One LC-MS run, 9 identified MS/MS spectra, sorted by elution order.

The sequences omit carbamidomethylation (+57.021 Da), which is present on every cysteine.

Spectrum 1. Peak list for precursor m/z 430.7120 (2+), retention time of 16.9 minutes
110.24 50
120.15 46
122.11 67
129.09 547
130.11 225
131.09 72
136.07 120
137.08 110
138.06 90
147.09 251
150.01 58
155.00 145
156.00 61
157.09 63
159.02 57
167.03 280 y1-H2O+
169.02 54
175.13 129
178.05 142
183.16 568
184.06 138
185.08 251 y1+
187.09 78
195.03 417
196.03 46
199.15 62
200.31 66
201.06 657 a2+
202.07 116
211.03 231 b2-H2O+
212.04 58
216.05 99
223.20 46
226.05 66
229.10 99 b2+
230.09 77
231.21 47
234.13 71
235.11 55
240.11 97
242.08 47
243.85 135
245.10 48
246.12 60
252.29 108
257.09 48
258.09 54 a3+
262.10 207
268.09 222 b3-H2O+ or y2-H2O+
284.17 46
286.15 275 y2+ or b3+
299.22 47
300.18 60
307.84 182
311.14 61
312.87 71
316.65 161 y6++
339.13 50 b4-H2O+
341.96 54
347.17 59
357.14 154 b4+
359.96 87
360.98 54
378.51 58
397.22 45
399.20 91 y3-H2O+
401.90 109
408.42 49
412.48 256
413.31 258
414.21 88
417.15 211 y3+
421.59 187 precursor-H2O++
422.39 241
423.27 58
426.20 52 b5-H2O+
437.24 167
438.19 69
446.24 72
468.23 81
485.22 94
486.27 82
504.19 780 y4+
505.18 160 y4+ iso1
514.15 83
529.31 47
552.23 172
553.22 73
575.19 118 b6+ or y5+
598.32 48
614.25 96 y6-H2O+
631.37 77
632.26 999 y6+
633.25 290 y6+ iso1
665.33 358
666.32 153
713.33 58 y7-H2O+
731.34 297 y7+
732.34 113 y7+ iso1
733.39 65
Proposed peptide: EVGASMTR(+10.01) - 0.98
Modifications: a heavy SILAC label on R8; Monoisotopic mass: 859.4097 Da

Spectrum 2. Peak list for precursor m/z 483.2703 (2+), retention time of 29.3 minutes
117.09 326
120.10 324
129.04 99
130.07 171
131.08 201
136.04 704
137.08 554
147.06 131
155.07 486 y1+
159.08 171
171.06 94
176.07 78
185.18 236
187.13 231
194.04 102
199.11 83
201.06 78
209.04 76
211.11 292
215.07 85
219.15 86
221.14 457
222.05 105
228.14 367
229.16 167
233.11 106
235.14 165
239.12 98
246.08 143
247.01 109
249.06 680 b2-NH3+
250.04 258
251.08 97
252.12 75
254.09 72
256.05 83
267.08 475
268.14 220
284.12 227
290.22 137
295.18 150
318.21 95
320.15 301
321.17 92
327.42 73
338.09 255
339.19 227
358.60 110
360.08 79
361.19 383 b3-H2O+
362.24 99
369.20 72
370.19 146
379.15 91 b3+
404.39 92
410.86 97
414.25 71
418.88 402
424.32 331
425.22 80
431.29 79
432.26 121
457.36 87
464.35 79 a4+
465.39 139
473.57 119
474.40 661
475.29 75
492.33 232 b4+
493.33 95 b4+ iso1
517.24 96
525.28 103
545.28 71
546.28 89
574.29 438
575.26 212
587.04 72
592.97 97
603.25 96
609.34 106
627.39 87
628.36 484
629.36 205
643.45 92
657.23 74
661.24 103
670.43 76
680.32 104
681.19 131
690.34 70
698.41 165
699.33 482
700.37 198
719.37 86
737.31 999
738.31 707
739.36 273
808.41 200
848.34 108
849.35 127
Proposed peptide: HQLLTMSK(+8.01) - 0.90
Modifications: a heavy SILAC label on K8; Monoisotopic mass: 964.5255 Da

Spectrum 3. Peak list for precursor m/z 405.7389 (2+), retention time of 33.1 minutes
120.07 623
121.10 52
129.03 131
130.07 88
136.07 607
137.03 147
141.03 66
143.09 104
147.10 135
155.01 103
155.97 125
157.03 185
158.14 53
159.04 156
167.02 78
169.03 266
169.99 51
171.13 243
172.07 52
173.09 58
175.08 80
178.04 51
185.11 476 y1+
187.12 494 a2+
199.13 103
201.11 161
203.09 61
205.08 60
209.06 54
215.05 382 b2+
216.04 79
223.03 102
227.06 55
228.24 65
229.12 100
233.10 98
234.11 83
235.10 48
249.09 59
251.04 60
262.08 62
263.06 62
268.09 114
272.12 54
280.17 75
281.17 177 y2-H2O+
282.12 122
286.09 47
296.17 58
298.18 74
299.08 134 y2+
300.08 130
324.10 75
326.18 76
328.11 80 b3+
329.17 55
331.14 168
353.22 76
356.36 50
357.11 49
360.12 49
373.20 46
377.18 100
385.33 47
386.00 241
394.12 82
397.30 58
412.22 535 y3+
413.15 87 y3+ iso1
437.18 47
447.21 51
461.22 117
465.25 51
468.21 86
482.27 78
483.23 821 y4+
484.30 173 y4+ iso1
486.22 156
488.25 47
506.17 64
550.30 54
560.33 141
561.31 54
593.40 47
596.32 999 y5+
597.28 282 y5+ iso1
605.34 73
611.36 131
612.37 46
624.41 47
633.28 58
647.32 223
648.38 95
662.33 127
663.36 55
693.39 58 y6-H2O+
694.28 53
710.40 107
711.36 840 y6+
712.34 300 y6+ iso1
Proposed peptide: VDLALNR(+10.01) - 0.99
Modifications: a heavy SILAC label on R7; Monoisotopic mass: 809.4635 Da

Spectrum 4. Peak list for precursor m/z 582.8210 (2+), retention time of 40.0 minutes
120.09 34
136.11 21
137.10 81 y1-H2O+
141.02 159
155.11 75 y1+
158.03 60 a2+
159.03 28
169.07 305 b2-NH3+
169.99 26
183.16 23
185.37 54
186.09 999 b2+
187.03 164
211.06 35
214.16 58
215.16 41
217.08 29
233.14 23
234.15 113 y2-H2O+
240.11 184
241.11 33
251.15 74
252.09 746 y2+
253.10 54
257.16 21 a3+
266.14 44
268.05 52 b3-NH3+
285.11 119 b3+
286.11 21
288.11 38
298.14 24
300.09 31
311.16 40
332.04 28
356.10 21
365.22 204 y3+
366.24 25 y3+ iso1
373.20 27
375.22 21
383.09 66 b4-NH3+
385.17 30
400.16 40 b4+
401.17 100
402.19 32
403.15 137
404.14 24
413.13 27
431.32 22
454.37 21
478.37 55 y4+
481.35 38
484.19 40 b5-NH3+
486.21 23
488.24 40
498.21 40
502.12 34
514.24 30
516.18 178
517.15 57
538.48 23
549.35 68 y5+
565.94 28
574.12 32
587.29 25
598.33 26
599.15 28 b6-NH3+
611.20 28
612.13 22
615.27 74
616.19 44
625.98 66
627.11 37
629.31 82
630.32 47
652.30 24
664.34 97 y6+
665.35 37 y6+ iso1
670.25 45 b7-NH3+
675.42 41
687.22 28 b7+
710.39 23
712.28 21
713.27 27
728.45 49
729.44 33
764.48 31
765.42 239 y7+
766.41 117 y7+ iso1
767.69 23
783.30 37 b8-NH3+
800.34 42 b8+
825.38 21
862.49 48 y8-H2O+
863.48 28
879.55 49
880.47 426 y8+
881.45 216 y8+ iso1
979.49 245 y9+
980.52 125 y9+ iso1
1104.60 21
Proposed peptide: ANVDTDAIIPK(+8.01) - 0.99
Modifications: a heavy SILAC label on K11; Monoisotopic mass: 1163.6278 Da

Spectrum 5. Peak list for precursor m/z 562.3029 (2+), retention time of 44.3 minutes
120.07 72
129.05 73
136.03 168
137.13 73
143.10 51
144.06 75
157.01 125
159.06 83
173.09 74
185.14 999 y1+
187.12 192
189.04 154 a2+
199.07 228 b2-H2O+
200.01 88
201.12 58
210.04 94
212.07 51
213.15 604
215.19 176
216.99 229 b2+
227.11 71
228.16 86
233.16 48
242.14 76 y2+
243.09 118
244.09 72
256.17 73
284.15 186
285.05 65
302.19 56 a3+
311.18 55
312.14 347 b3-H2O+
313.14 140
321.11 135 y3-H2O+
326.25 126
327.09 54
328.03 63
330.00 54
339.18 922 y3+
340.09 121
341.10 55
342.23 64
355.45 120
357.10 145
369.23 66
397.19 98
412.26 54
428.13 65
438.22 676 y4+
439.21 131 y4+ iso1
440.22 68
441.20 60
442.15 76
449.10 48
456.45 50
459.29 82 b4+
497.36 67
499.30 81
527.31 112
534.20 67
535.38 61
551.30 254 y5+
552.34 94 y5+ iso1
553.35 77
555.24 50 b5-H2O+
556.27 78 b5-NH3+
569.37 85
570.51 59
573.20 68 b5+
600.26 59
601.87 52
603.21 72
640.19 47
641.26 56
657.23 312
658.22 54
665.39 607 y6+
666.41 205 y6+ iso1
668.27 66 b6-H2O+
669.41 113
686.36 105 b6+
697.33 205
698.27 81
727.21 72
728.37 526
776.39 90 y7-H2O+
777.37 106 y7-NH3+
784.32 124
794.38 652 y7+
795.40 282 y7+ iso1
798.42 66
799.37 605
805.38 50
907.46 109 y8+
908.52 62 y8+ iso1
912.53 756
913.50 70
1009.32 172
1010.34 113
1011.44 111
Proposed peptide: DTIENIVPGR(+10.01) - 0.99
Modifications: a heavy SILAC label on R10; Monoisotopic mass: 1122.5909 Da

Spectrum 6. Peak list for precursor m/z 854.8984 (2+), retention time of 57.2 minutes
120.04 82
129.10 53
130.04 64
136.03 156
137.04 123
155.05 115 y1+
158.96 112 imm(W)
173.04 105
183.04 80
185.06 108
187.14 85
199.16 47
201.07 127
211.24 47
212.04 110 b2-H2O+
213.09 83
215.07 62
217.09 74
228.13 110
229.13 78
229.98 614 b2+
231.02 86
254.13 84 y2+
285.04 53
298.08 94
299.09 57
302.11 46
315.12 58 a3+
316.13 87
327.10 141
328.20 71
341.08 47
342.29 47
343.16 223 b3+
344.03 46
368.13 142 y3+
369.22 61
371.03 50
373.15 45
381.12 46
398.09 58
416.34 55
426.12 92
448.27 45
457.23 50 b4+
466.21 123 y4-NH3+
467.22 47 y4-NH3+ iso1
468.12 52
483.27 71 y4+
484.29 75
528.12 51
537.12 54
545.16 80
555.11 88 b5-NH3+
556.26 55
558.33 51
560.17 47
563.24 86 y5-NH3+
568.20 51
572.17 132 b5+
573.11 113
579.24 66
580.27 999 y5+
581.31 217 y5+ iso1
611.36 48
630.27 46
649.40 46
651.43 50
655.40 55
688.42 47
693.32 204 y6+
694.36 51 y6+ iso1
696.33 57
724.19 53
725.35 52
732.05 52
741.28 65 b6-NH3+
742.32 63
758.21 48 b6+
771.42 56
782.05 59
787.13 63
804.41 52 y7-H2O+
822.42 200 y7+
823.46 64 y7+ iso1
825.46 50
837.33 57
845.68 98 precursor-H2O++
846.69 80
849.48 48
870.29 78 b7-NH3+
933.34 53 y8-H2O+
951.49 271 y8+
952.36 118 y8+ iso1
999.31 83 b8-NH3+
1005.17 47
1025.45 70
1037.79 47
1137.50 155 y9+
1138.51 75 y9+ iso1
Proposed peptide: DNLNDWEELPDNVK(+8.01) - 0.99
Modifications: a heavy SILAC label on K14; Monoisotopic mass: 1707.7831 Da

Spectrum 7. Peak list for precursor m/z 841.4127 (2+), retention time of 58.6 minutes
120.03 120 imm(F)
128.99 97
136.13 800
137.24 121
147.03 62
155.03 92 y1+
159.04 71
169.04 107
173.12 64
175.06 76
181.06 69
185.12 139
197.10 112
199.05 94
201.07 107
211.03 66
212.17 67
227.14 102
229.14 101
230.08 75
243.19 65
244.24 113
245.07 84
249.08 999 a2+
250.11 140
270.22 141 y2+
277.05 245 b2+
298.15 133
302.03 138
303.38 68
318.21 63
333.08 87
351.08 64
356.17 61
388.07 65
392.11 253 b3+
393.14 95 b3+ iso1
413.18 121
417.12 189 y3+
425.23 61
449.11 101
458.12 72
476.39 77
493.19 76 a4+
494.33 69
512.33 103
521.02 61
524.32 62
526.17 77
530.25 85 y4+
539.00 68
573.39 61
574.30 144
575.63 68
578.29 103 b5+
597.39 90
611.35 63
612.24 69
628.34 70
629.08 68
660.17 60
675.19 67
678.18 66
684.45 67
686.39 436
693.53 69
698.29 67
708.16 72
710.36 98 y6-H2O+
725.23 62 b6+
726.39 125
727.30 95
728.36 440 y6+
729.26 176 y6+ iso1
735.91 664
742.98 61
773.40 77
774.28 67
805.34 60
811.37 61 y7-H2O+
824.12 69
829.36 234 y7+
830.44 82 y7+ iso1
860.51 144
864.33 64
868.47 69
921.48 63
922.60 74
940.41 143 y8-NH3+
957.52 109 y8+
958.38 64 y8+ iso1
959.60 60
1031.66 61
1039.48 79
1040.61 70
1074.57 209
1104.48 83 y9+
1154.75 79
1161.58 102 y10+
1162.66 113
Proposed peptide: YIDEGFQTPTLFDK(+8.01) - 0.99
Modifications: a heavy SILAC label on K14; Monoisotopic mass: 1680.8127 Da

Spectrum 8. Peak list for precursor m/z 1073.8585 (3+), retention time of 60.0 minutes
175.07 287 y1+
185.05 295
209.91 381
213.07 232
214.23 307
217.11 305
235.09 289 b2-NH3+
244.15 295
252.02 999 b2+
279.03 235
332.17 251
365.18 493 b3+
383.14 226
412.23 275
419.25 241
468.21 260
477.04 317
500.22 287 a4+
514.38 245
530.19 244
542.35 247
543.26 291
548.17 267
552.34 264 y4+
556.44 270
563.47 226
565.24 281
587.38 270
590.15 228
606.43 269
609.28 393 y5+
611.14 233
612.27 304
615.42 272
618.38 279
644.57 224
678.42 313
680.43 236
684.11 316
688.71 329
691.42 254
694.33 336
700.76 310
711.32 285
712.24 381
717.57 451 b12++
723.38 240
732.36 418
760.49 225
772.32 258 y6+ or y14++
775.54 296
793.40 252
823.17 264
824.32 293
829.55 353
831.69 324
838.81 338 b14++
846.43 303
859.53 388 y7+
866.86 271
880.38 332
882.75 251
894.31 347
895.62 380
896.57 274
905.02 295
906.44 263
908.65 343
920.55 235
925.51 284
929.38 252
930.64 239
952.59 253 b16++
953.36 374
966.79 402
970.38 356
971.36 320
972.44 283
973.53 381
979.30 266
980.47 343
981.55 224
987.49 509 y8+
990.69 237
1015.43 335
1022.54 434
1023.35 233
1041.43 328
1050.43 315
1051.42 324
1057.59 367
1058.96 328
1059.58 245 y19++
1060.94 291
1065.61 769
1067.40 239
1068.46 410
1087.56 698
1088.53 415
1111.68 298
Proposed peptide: NHLYSTFHTFQGIEDLGTGIQSYGYITR selected as M+1 - 0.99
Modifications: none; Monoisotopic mass: 3217.5469 Da

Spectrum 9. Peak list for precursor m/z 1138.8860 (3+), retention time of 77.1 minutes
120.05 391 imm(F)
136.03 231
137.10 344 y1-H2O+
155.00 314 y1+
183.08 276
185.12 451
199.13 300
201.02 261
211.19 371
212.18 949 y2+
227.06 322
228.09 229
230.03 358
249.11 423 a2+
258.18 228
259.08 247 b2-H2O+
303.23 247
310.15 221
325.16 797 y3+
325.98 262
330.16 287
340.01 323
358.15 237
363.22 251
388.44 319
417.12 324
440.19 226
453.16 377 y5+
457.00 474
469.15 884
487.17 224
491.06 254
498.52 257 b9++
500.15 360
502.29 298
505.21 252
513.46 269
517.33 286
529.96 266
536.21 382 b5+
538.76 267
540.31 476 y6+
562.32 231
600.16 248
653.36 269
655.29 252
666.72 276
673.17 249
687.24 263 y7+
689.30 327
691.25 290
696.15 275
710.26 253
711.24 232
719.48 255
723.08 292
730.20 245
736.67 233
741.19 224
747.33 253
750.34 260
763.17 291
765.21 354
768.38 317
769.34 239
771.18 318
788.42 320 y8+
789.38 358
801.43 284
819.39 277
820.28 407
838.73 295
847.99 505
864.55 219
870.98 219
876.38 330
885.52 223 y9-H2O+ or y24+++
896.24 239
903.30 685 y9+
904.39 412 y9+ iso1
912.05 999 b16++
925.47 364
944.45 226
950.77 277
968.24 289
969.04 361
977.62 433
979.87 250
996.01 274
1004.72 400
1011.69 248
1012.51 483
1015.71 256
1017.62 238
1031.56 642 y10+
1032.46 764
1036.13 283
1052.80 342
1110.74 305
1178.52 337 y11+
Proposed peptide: EFGTTPEK(+8.01)PEETPLEELAETFQDTFSGALGK(+8.01) - 0.99
Modifications: a heavy SILAC label on K8 and a heavy SILAC label on K31; Monoisotopic mass: 3413.6373 Da

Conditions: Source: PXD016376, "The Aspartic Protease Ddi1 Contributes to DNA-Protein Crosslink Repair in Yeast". Sample: Saccharomyces cerevisiae. Chromatin pellets in 8 M urea, reduced/alkylated, Benzonase plus LysC then trypsin digestion, C18 desalting; 50 cm C18 nano-LC (nLC1000) on Orbitrap Fusion, HCD/EThcD fragmentation, ion-trap MS/MS, SILAC quantification. Sample details: material: chromatin fraction. Protein digestion was performed with trypsin. The measurements used Orbitrap Fusion as the mass spectrometer and HCD for fragmentation. Fragment m/z values are accurate only to about 0.5.